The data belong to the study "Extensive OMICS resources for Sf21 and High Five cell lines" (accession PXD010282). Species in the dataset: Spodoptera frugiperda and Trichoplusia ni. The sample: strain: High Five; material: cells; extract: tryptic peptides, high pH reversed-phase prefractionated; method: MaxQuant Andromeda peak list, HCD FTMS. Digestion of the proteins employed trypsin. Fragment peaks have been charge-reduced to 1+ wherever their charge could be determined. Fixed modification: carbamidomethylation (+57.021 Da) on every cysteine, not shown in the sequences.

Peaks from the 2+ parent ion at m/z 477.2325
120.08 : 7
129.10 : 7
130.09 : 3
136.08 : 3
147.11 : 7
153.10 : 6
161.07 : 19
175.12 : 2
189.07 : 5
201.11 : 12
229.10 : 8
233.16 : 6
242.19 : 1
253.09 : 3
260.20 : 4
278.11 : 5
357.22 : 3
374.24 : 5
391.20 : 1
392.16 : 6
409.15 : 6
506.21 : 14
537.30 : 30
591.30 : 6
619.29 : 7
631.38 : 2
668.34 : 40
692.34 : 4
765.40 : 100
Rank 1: GMPMYNLK
Conf.: near certain, 99%
Chemical formula: C42H68N10O11S2; Bond coverage: 6 of 7; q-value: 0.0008
Fragment assignments: 765.40: y6, 668.34: y5, 537.30: y4, 161.07: a2, 506.21: int PMYN, 201.11: int MP-CO, 229.10: int MP, 619.29: int PMYNL, 129.10: y1-H2O, 147.11: y1, 409.15: int MYN, 392.16: int PMY, 374.24: y3, 189.07: b2, 278.11: int YN, 260.20: y2, 136.08: Imm-Y, 130.09: y1-NH3, 357.22: y3-NH3, 391.20: int YNL, 242.19: y2-H2O